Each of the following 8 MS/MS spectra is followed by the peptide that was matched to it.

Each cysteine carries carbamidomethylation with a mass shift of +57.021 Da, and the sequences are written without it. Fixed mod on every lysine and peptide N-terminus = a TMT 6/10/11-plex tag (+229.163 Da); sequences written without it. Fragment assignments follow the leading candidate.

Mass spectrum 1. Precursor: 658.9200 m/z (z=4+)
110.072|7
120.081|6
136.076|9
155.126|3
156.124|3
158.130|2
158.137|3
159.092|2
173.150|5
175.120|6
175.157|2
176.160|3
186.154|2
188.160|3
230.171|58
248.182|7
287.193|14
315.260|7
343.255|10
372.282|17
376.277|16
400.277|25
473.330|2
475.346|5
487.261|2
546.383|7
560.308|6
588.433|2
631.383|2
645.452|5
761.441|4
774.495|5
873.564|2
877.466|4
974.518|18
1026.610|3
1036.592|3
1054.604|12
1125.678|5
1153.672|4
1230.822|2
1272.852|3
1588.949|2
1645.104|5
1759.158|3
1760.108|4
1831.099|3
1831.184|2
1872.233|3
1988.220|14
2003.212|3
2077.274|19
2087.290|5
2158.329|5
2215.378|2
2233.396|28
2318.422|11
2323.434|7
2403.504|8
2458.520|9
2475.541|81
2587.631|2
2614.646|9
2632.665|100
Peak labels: precursor at 2632.665; tag ion at 230.171; y14 at 2233.396; b2 at 400.277; a2 at 372.282; y1 at 376.277; b12 at 1988.220; b1 at 287.193; imm. Y at 136.076; y3 at 546.383; y9 at 1645.104; y4 at 645.452; b13 at 2087.290; y2 at 475.346; y5 at 774.495; b14 at 2158.329; b10 at 1760.108; b5 at 761.441; y10 at 1759.158; y11 at 1872.233; y6 at 873.564; y7 at 1230.822; y14-H2O at 2215.378
Match: GIPYTLNGKKVEVAVK, 0.99
Error: +0.4 ppm
Backbone bonds with an ion: 12 of 15
From protein: Acetoacetyl-CoA synthetase (AACS, Q86V21)
Location: 625-640
Taxon: Homo sapiens

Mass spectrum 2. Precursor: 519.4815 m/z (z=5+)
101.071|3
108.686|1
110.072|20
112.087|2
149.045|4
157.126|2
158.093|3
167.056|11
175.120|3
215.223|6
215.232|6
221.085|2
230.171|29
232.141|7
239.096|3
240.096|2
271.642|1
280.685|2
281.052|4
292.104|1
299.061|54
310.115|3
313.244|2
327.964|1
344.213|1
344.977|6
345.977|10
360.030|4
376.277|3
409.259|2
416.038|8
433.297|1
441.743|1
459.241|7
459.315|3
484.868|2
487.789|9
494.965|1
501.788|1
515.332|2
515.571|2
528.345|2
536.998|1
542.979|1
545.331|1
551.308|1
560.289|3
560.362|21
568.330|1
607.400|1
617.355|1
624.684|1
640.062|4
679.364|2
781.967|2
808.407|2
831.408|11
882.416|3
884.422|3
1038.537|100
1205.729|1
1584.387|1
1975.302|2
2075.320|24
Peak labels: tag ion at 230.171; y3 at 560.362; imm. H at 110.072; b6 at 831.408; b2 at 459.241; b3 at 560.289; y4^2+ at 459.315; y1 at 376.277; imm. Q at 101.071; y3^2+ at 280.685; b1 at 344.213
Match: NDTVGDHPAQM(+15.99)QHKPSK, 0.90
Error: +0.9 ppm
Backbone bonds with an ion: 7 of 16
From protein: Consortin (CNST, Q6PJW8)
Location: 627-643
Taxon: Homo sapiens

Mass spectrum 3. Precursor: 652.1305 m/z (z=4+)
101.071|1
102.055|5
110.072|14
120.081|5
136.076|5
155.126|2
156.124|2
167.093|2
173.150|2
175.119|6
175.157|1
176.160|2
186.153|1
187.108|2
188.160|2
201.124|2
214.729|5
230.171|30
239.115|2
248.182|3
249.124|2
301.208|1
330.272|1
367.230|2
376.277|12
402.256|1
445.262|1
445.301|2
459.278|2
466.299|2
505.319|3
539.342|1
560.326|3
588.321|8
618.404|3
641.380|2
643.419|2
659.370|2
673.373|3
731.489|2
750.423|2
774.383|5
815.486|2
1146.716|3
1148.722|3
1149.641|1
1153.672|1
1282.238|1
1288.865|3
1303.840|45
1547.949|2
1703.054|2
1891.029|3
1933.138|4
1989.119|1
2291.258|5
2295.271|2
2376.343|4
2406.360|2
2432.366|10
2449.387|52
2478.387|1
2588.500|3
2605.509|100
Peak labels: precursor at 2605.509; tag ion at 230.171; y1 at 376.277; imm. E at 102.055; y12 at 1933.138; y2 at 505.319; y3 at 618.404; y7 at 1288.865; b4 at 673.373; y10 at 1703.054; y4 at 731.489; b2 at 445.262
Match: NTVETEREESKILLEK, 0.90
Error: -0.5 ppm
Backbone bonds with an ion: 8 of 15
From protein: Golgin subfamily B member 1 (GOLGB1, Q14789)
Location: 308-323
Taxon: Homo sapiens

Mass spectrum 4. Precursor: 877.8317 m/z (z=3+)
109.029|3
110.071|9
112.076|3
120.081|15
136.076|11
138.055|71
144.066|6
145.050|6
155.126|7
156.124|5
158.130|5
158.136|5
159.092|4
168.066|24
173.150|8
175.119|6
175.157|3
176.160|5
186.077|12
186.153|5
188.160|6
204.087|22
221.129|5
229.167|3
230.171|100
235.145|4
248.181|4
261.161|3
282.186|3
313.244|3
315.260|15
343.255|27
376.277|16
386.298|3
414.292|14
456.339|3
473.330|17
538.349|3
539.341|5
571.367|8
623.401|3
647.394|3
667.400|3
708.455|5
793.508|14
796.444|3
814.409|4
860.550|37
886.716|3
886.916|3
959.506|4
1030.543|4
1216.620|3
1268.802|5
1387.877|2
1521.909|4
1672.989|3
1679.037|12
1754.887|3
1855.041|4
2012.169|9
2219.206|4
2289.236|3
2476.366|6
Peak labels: tag ion at 230.171; b1 at 343.255; y1 at 376.277; a1 at 315.260; imm. F at 120.081; b2 at 414.292; imm. Y at 136.076; b8 at 1268.802; y2 at 539.341; y6 at 1030.543; imm. W at 159.092; y5 at 959.506; y3 at 667.400; b11 at 1672.989; y15 at 2289.236; a2 at 386.298; y4 at 796.444; y7 at 1216.620
Match: IAPETAVKFWAYEQYK, 0.99
Error: +0.6 ppm
Backbone bonds with an ion: 10 of 15
From protein: Mitochondrial adenyl nucleotide antiporter SLC25A24 (SLC25A24, Q6NUK1)
Location: 261-276
Taxon: Homo sapiens

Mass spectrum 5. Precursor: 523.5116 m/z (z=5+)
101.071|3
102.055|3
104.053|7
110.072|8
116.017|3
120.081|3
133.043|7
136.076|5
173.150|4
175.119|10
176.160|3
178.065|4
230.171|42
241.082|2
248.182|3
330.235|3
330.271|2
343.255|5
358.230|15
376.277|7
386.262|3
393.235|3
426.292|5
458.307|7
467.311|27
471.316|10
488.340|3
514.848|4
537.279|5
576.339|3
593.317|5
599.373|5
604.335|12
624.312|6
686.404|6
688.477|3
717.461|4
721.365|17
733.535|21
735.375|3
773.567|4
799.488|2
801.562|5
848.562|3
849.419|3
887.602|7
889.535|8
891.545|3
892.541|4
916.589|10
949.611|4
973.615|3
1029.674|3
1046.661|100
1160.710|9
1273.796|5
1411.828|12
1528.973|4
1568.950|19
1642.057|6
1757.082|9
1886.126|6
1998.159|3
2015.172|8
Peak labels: tag ion at 230.171; b1 at 358.230; b2 at 471.316; y1 at 175.119; y11 at 1757.082; y13 at 2015.172; y10 at 1642.057; y12 at 1886.126; b3 at 599.373; y9 at 1528.973; a1 at 330.235; imm. Q at 101.071; imm. E at 102.055; y13-NH3 at 1998.159
Match: QLQEEDLKAQAQLQKR, 0.90
Error: -0.1 ppm
Backbone bonds with an ion: 8 of 15
From protein: Coiled-coil domain-containing protein 50 (CCDC50, Q8IVM0)
Location: 61-76
Taxon: Homo sapiens

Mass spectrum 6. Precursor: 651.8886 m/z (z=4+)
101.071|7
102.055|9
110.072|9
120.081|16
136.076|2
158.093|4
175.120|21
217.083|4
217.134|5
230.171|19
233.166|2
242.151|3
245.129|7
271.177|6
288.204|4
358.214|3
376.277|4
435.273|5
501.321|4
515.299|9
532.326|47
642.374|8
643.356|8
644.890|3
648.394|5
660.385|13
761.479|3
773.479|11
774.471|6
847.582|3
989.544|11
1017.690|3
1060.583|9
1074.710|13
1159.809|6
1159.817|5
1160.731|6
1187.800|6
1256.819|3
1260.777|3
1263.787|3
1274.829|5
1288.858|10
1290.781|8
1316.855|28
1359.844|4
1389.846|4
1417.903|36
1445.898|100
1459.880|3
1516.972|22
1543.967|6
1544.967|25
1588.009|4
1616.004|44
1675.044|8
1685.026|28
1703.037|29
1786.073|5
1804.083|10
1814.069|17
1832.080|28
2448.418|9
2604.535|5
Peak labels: b7 at 1445.898; y4 at 532.326; b9 at 1616.004; a7 at 1417.903; b10 at 1703.037; b10-H2O at 1685.026; b6 at 1316.855; b11 at 1832.080; b8 at 1544.967; a8 at 1516.972; y1 at 175.120; tag ion at 230.171; b11-H2O at 1814.069; imm. F at 120.081; y5 at 660.385; y8 at 989.544; a6 at 1288.858; a11 at 1804.083; y9 at 1060.583; y4-NH3 at 515.299; imm. E at 102.055; a10 at 1675.044; y5-NH3 at 643.356; imm. Q at 101.071; internal PF at 245.129; y2-NH3 at 271.177; precursor at 2604.535; internal PF-CO at 217.134; y3 at 435.273; a9 at 1588.009; y2 at 288.204; y1-NH3 at 158.093; internal SE at 217.083; internal IQ at 242.151; internal PFL at 358.214
Match: GKKSVEEVASEIQPFLR, 0.99
Error: -0.1 ppm
Backbone bonds with an ion: 11 of 16
From protein: Desmoplakin (DSP, P15924)
Location: 1997-2013
Taxon: Homo sapiens

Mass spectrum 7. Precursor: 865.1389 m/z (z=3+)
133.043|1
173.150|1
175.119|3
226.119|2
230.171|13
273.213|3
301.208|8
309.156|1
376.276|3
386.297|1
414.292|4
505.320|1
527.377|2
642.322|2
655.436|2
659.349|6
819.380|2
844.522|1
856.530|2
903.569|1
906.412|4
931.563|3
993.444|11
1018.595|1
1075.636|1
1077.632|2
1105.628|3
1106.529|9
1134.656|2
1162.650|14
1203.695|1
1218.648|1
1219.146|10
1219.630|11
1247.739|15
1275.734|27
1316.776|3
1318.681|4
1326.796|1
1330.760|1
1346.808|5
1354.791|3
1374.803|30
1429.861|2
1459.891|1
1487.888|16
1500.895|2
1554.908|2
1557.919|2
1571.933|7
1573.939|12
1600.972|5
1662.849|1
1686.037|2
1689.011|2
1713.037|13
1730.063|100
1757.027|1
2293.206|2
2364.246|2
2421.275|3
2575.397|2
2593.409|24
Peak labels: b10 at 1374.803; b9 at 1275.734; precursor at 2593.409; b11 at 1487.888; a9 at 1247.739; b8 at 1162.650; tag ion at 230.171; y9 at 993.444; y10 at 1106.529; b1 at 301.208; y6 at 659.349; a10 at 1346.808; b12 at 1600.972; y8 at 906.412; y12 at 1318.681; y1 at 175.119; b5 at 931.563; a1 at 273.213; b7 at 1105.628; y7 at 819.380; y20 at 2293.206; a8 at 1134.656; y6-NH3 at 642.322; a7 at 1077.632; b6 at 1018.595; b14-H2O at 1757.027; a11 at 1459.891; y16 at 1662.849; imm. C(cam) at 133.043; a5 at 903.569
Match: ASGKESSGLVLLSSCPQTASR, 0.99
Error: +0.1 ppm
Backbone bonds with an ion: 13 of 20
From protein: Mitochondrial mRNA pseudouridine synthase RPUSD3 (RPUSD3, Q6P087)
Location: 133-153
Taxon: Homo sapiens

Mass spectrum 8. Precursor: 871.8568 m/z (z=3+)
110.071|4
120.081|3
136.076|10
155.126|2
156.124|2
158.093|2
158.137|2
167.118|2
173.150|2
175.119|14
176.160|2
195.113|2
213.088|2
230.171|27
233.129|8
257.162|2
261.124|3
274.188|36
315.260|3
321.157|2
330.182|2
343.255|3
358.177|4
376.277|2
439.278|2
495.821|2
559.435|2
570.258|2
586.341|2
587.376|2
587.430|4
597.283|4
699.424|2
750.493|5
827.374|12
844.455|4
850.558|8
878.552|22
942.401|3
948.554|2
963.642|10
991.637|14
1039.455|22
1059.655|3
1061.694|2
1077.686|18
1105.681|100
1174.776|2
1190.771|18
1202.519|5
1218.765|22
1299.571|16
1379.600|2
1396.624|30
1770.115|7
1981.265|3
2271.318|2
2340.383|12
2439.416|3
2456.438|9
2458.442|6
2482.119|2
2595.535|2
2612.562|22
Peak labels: y2 at 274.188; tag ion at 230.171; y1 at 175.119; b11^2+ at 991.637; b14 at 2340.383; b9 at 1770.115; y7 at 844.455; b1 at 343.255; a1 at 315.260; y3^2+ at 195.113; b3 at 586.341; y1-NH3 at 158.093; y15 at 2271.318; b4 at 699.424; y2-NH3 at 257.162
Match: INELLKQKDVLNEDVR, 0.99
Error: +0.6 ppm
Backbone bonds with an ion: 8 of 15
From protein: Rho-associated protein kinase 2 (ROCK2, O75116)
Location: 775-790
Taxon: Homo sapiens

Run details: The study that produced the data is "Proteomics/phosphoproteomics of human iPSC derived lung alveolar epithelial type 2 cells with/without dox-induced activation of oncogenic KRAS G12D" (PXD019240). Material from Homo sapiens was analysed. The enzyme used for digestion was trypsin. Mass spectrometer used: Q Exactive HF-X. Where isotope peaks gave a fragment's charge, it was converted to its singly charged m/z.